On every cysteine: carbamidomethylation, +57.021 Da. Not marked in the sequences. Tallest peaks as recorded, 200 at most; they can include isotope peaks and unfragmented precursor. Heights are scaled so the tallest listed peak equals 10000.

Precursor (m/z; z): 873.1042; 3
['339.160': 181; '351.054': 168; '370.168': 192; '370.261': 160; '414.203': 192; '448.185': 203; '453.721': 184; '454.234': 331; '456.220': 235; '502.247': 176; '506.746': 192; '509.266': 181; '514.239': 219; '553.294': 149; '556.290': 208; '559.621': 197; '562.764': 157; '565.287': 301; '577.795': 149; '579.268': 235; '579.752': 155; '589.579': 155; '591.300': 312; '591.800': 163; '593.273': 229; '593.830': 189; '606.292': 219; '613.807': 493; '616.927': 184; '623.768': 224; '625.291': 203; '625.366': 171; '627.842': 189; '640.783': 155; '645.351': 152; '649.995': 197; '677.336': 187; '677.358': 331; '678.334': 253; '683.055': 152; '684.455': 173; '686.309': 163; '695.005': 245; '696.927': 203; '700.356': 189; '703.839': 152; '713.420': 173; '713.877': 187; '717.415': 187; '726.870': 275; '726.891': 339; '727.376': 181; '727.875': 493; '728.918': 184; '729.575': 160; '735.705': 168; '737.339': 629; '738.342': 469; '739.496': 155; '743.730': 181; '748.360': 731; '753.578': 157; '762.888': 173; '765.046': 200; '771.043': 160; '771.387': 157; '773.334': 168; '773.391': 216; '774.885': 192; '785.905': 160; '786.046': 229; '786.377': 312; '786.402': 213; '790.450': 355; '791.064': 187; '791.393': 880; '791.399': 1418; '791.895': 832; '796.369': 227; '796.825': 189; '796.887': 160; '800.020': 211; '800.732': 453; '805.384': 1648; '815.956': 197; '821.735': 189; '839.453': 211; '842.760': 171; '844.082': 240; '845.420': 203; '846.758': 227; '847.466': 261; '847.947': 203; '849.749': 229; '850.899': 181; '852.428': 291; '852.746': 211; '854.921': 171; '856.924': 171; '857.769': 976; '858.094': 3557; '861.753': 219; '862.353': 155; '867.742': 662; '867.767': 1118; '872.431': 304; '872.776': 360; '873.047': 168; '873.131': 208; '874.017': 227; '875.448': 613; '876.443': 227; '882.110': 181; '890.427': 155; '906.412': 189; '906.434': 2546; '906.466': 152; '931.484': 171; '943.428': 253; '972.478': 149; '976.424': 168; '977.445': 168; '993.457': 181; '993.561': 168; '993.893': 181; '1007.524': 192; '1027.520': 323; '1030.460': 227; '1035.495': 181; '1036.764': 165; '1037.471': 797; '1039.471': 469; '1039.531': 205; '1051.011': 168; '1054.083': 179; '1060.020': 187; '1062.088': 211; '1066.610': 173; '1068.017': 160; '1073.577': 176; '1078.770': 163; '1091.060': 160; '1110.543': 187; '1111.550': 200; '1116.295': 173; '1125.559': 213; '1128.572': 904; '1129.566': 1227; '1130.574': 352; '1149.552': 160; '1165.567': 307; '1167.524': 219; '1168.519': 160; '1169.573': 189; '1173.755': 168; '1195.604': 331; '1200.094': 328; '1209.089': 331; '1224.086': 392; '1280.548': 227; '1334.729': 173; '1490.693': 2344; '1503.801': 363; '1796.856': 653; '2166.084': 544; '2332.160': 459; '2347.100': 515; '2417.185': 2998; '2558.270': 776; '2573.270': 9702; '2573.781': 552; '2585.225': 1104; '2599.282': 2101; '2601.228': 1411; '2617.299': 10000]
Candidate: ATVTELHQFTPLNKMTGAAQMEAK [high, 90%]
Modified residues: none
Monoisotopic mass: 2616.3040 Da
Share of listed intensity explained: 25%
Backbone bonds with an ion: 10 of 23
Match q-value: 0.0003
Observed mass: 2616.291 Da
Residues the ladder does not order: A1-E5, L6-F9, P11-N13, Q20-K24
Peaks accounted for:
606.292  y5
677.336  y6 +A
748.360  y7 +A
805.384  y8 +G
906.434  y9 +T
453.721  y9++
1037.471  y10 +M
1165.567  y11 +K
502.247  b5
1027.520  b9
1128.572  b10 +T
726.870  b13++ +PLN
1110.543  b10-H2O
1111.550  b10-NH3
2617.299  prec
727.376  b13++ iso1
1129.566  b10 iso1
1130.574  b10 iso2

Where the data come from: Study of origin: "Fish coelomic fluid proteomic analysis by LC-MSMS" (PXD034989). Digest: trypsin. Recorded on timsTOF Pro.